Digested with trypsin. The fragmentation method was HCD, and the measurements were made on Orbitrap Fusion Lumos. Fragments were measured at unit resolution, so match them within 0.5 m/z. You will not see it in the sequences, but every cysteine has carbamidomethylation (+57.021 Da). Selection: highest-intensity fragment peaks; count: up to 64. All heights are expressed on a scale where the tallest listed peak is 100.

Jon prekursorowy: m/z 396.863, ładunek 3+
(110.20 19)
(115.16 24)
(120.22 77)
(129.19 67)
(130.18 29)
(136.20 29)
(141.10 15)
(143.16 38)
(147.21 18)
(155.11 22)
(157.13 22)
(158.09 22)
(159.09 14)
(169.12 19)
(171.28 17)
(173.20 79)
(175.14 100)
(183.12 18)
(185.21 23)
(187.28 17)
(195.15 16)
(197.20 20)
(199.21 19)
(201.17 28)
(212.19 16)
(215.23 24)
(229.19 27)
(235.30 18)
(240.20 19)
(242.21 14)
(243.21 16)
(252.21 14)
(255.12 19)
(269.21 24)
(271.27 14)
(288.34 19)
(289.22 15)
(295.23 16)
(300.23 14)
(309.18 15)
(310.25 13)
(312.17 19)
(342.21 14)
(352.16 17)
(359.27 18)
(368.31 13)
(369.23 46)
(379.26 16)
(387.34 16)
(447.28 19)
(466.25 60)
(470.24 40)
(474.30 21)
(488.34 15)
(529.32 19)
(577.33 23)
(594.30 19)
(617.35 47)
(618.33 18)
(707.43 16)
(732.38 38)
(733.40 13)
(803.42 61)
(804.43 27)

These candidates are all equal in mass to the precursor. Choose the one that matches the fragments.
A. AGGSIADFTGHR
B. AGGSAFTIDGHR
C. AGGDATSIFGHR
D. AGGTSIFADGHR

The answer is A, AGGSIADFTGHR.

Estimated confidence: almost certain, 99%
Annotation: y1+ +R = 175.14, y2+ +H = 312.17, y3+ +G = 369.23, y4+ +T = 470.24, y5+ +F = 617.35, y6+ +D = 732.38, y7+ +A = 803.42, b2+ +AG = 129.19, b6++ = 229.19, y2-NH3+ = 295.23, y3-NH3+ = 352.16, b4-H2O+ = 255.12, imm H = 110.20, imm F = 120.22, y5+ isotope = 618.33, y6+ isotope = 733.40, y7+ isotope = 804.43